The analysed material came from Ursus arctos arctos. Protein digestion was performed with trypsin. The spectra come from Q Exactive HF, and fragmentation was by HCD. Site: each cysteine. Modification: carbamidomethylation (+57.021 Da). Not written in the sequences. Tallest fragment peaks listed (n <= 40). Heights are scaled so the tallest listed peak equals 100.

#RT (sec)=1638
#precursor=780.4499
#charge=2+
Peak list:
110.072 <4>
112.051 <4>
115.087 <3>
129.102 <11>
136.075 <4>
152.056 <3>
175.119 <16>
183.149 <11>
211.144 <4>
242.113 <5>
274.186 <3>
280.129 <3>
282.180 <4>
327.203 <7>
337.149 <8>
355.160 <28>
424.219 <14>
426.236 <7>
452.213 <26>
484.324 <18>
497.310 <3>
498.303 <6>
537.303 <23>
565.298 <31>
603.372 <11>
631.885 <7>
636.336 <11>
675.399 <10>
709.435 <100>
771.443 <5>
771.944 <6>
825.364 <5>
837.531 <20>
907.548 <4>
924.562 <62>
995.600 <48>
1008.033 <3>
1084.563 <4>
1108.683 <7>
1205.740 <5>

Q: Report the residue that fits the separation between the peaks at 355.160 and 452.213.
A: Observed 97.053, residue mass 97.053, matched to proline (P).

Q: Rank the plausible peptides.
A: [Gln->pyro-Glu]-QVSGPLASKPQPIVR
Estimated probability: 0.99

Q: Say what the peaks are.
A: 175.119 -> y(1) +R, 274.186 -> y(2) +V, 484.324 -> y(4) +PI, 709.435 -> y(6) +PQ, 837.531 -> y(7) +K, 924.562 -> y(8) +S, 995.600 -> y(9) +A, 498.303 -> y(9)++, 1108.683 -> y(10) +L, 1205.740 -> y(11) +P, 603.372 -> y(11)++, 631.885 -> y(12)++ +G, 675.399 -> y(13)++ +S, 355.160 -> b(4), 452.213 -> b(5) +P, 565.298 -> b(6) +L, 636.336 -> b(7) +A, 426.236 -> b(9)++ +SK, 280.129 -> b(3)-H2O, 337.149 -> b(4)-H2O, 424.219 -> a(5), 537.303 -> a(6), 771.443 -> prec-H2O++, 183.149 -> PL-CO internal, 211.144 -> PL internal, 242.113 -> SGP internal, 282.180 -> PLA internal, 497.310 -> PLASK internal, 771.944 -> prec-H2O++ M+1

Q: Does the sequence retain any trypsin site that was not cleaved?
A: None.

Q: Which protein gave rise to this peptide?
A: Sex hormone-binding globulin (SHBG, A0A452QA18, Ursus americanus), residues 157 to 171 (other genes whose proteins hold it: 1).

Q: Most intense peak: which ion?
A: m/z 709.435 is y(6): the last 6 residues (PQPIVR), charge 1+.